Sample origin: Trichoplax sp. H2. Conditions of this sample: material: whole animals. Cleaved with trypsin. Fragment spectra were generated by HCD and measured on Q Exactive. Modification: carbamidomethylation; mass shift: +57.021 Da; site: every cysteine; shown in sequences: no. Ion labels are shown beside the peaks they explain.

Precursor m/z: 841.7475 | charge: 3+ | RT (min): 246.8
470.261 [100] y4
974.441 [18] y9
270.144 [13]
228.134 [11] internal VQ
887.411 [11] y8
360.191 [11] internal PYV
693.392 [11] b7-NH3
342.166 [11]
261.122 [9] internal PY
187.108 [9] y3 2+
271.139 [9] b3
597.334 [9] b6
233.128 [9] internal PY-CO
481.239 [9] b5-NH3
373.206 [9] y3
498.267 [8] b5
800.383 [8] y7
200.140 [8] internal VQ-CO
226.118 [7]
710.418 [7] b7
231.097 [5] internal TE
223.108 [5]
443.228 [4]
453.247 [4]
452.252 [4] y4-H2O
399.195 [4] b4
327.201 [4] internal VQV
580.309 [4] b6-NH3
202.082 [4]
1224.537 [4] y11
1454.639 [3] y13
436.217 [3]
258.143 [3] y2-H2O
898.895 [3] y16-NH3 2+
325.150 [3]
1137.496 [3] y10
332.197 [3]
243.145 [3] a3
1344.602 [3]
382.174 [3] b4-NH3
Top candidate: GNVQVVLPYVTESYSSSQDPPEK (near certain)
Modified residues: none
Calculated monoisotopic mass: 2522.2177 Da
From protein: E1 ubiquitin-activating enzyme (TRIADDRAFT_25768, B3RWM5)
Order taken from the database: G1-V3, P8-V10, T11-E12, S17-D19, P21-K23